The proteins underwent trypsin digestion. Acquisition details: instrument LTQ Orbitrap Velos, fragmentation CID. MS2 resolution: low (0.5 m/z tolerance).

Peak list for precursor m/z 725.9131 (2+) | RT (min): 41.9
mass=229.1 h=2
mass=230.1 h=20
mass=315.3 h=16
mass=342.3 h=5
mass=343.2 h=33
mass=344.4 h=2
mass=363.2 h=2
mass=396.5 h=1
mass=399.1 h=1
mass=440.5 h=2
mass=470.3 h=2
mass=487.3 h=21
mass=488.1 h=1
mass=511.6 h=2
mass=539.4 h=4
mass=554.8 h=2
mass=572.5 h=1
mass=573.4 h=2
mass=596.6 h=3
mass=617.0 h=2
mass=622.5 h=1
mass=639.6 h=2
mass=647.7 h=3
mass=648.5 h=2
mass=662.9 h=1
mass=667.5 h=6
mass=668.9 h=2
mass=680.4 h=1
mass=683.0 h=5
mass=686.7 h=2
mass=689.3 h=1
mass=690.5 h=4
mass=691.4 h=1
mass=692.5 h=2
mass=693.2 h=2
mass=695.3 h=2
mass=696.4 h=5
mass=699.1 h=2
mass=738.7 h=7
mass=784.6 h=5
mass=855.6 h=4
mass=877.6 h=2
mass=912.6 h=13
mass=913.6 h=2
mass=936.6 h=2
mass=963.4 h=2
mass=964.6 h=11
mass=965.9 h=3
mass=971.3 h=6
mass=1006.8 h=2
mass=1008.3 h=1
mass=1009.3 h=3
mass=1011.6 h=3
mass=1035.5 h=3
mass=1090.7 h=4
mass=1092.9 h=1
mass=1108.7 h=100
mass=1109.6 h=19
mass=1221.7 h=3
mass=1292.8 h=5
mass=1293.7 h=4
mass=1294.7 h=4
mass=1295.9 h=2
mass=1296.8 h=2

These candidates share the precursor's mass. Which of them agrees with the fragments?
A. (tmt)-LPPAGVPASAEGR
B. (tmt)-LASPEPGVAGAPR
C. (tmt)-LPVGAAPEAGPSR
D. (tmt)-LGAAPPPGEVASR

Result: C, (tmt)-LPVGAAPEAGPSR.

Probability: 99%
Matched peaks: 487.3 is y5, 784.6 is y8, 855.6 is y9, 912.6 is y10, 1011.6 is y11, 1108.7 is y12, 343.2 is b1, 539.4 is b3, 596.6 is b4, 667.5 is b5, 738.7 is b6, 964.6 is b8, 1035.5 is b9, 342.3 is y3-17, 695.3 is y7-18, 696.4 is y7-17, 1090.7 is y12-18, 315.3 is a1, 639.6 is a5, 936.6 is a8, 488.1 is y5 iso1, 913.6 is y10 iso1, 1109.6 is y12 iso1